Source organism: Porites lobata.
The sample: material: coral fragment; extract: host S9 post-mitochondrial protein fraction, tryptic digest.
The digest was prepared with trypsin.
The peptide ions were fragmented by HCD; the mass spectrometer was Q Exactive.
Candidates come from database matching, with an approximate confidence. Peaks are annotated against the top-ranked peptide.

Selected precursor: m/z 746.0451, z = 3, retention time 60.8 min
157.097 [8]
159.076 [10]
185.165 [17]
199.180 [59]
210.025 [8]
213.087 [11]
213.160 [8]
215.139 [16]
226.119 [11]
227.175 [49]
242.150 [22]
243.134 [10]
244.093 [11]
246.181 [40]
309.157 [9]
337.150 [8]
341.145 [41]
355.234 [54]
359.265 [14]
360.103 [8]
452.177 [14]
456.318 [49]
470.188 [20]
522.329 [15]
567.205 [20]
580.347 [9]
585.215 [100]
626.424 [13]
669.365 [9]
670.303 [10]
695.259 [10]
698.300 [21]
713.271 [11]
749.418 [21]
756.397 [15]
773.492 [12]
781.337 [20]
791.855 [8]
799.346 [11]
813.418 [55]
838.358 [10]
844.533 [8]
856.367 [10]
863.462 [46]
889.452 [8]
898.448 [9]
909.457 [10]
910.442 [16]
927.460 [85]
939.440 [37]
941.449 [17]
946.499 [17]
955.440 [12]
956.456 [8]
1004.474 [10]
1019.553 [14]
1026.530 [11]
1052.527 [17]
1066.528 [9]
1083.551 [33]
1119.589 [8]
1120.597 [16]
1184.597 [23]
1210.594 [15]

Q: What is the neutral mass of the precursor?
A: Neutral mass: 2235.113 Da; formula: (m/z − 1.00728) × 3.

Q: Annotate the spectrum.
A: int. GV at 157.097; int. TG at 159.076; int. LV-CO at 185.165; a(2) at 199.180; int. LV at 213.160; int. IT at 215.139; int. QP at 226.119; b(2) at 227.175; int. LQ at 242.150; int. GAD at 244.093; y(2) at 246.181; int. PGAD at 341.145; b(3) at 355.234; y(3) at 359.265; int. DED at 360.103; int. PGADE at 470.188; y(4) at 522.329; b(6) at 580.347; int. PGADED at 585.215; y(5) at 669.365; y(7)-CH4SO at 749.418; y(6) at 756.397; y(7) at 813.418; y(8)-CH4SO at 863.462; y(8)-H2O at 909.457; y(8)-NH3 at 910.442; y(8) at 927.460; b(9) at 939.440; y(18)^2+ at 941.449; y(10)-CH4SO at 1019.553; y(9) at 1026.530; b(10) at 1052.527; y(10)-NH3 at 1066.528; y(10) at 1083.551; y(11)-CH4SO at 1120.597; y(11) at 1184.597; b(12) at 1210.594

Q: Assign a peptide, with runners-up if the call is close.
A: ILQPGADEDITGVNGSM[Oxidation]YLVK
ID confidence: 99%
Not ruled out: -